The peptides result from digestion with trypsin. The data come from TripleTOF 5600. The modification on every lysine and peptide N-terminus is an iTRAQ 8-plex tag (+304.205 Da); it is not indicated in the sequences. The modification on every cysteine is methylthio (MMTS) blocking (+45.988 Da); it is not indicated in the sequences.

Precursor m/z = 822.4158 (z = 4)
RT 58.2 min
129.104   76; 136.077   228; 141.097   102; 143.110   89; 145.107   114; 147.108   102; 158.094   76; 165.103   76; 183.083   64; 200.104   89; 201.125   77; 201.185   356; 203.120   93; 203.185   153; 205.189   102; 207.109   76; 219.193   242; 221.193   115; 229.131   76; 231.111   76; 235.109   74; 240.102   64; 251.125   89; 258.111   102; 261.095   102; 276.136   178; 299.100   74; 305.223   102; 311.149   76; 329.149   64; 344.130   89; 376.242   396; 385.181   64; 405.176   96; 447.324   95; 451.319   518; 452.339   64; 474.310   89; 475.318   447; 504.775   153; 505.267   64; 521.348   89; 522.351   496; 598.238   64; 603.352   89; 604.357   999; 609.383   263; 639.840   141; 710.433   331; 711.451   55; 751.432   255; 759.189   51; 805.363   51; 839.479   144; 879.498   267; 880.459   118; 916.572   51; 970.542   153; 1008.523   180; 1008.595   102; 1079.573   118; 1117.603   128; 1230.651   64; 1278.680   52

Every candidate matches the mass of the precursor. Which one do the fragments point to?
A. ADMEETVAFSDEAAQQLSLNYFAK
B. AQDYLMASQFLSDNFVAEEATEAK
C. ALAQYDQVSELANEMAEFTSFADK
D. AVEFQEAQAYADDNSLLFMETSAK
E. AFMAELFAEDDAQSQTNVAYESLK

Choice D, AVEFQEAQAYADDNSLLFMETSAK.

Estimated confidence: firm, 99%
Peak assignments:
136.077 → Y immonium
200.104 → int AQ
235.109 → int AY
276.136 → int FQ
376.242 → b1
405.176 → int EFQ
447.324 → a2
451.319 → y1
475.318 → b2
522.351 → y2
604.357 → b3
609.383 → y3
710.433 → y4
751.432 → b4
839.479 → y5
879.498 → b5
1008.523 → b6
1079.573 → b7
1117.603 → y7
1230.651 → y8
1278.680 → b9